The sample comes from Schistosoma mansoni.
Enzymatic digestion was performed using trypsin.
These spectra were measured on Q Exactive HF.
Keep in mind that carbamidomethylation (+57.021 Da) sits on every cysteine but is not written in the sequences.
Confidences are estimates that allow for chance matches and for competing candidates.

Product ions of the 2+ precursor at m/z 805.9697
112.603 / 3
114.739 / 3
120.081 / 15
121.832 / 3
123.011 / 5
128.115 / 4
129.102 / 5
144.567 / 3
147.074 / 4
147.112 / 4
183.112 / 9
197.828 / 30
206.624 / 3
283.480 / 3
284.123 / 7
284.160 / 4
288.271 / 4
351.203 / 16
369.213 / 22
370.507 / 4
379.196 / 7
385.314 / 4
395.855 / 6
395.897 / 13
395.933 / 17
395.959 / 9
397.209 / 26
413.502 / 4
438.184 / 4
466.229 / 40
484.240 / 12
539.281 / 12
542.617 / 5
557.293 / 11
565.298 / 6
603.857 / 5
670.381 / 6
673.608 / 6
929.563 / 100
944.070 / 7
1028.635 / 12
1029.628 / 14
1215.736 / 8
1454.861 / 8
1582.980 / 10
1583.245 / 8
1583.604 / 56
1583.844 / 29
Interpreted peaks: y1 +K = 147.112, y9 = 929.563, y10 +V = 1028.635, b3 +[Gln->pyro-Glu]-QAT = 284.123, b4 +I = 397.209, b5 +S = 484.240, y1-H2O = 129.102, b4-H2O = 379.196, b5-H2O = 466.229, b6-H2O = 565.298, a4 = 369.213, int PTASSL = 557.293
ID: [Gln->pyro-Glu]-QATISVVPTASSLIIK
Confidence: fairly high
Mods: cyclisation to pyroglutamate on the N-terminus; Monoisotopic mass: 1609.9291 Da; Precursor error: -2.6 ppm; Matched intensity: 42%; Bond coverage: 6 of 15; Protein: Large ribosomal subunit protein uL11 (G4V9G5); Measured neutral mass: 1609.925 Da; Residues the ladder does not order: Q1-T3, P8-I15